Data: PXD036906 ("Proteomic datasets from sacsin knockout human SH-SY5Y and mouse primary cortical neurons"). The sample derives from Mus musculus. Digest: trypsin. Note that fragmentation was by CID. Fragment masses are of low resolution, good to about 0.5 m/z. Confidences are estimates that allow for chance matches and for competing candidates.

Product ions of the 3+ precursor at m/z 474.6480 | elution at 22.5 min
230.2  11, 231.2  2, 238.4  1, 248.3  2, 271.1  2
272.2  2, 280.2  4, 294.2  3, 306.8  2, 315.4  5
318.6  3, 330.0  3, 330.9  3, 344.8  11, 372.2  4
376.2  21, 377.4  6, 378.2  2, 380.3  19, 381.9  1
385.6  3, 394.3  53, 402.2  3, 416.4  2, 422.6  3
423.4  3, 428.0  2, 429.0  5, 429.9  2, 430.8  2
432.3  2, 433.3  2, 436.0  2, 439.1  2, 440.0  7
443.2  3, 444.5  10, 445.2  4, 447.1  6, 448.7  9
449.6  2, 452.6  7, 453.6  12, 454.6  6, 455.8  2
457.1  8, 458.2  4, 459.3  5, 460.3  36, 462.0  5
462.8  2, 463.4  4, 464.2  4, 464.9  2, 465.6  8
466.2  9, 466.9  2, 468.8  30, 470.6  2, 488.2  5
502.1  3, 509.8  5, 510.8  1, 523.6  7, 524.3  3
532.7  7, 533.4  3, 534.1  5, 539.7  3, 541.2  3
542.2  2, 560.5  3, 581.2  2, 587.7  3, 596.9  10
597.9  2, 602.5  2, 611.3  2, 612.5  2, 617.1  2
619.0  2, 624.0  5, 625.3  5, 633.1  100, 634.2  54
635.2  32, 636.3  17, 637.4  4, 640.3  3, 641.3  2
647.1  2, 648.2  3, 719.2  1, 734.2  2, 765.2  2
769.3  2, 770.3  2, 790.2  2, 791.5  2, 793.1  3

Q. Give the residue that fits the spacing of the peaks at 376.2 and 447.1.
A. The distance between the peaks is 70.9, which fits the residue mass of alanine (A), 71.0.

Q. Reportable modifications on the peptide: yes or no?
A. Yes (a TMT 6/10/11-plex tag on the N-terminus, a TMT 6/10/11-plex tag on K1 and a TMT 6/10/11-plex tag on K7).

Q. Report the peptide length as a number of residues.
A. A total of 7 residues.

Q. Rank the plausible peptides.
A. [TMT6plex]-K[TMT6plex]TVTSAK[TMT6plex]
Reliability: 99%

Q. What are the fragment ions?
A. y1 at 376.2, y2 at 447.1, y3 at 534.1, b2++ at 344.8, b3++ at 394.3, b4++ at 444.5, p-H2O+++ at 468.8, y1 iso1 at 377.4

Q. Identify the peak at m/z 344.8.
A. m/z 344.8 represents b2++, namely the first 2 residues (KT), charge 2+.

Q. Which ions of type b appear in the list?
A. b2, b3 and b4.

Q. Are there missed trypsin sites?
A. 1, namely after K1.

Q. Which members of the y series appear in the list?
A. y1, y2 and y3.